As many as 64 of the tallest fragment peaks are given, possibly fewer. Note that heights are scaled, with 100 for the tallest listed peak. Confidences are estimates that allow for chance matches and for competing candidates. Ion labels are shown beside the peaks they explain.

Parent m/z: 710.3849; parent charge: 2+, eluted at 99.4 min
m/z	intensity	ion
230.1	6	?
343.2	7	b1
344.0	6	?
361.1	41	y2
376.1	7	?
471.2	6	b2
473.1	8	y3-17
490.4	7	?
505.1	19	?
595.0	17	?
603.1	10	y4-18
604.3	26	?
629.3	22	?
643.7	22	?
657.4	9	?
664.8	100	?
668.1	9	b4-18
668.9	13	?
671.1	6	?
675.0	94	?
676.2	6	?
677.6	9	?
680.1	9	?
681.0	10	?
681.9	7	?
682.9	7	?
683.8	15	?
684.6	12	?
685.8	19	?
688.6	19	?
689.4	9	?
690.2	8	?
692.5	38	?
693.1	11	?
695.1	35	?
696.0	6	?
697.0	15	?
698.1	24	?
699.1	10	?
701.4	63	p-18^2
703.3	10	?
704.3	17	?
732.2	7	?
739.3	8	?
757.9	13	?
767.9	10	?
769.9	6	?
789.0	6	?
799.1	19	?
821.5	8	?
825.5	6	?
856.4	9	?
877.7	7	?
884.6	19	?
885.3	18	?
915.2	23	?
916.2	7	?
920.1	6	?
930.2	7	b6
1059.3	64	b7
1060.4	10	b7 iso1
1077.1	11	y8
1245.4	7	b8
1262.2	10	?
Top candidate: [+229.1629]-LQQSLMEWR (0.98)
Chemical formula: C60[13C]4H103N16[15N]O17S | Error: +0.7 ppm | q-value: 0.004 | From protein: von Willebrand factor A domain-containing protein 8 (Vwa8, Q8CC88) | Position in protein: 1517-1525 | Taxon: Mus musculus | Order taken from the database: Q3-M6

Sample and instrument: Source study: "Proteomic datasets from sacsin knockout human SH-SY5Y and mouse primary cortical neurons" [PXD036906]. Organism(s): Mus musculus. Protease: trypsin. Ions fragmented via CID. Fragment m/z values are accurate only to about 0.5.